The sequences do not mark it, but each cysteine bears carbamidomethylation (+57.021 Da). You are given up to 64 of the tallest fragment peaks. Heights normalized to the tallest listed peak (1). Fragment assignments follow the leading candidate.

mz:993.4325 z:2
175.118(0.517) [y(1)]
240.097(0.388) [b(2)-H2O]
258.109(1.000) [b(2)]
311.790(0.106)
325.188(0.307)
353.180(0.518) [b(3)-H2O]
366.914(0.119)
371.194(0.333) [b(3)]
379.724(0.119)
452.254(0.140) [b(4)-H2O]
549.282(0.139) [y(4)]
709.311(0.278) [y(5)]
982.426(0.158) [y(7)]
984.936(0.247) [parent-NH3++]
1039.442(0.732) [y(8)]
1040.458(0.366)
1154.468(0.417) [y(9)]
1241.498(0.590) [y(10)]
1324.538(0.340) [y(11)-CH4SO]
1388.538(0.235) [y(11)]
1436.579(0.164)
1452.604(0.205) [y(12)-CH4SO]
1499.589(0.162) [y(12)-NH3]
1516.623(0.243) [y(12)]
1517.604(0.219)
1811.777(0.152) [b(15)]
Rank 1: EQIVQM(+15.99)SN(+0.98)GCICCTIR (0.99)
Monoisotopic mass: 1984.8475 Da; Error: +1.5 ppm; Source protein: Cobalamin synthesis protein, P47K (Putative GTPase) (yjiA, Q1LS63); Position in protein: 57-72; Protein's organism: Cupriavidus metallidurans; Precursor neutral mass: 1984.850 Da; Order taken from the database: E1-Q2, C10-I11, C13-I15

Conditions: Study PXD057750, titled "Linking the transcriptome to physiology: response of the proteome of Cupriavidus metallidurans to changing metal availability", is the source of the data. The sample was sourced from Cupriavidus metallidurans CH34. Sample details: medium: Tris-buffered mineral salt medium with sodium gluconate. Peptides were generated by digestion with trypsin. Setup: Orbitrap Exploris 480, HCD.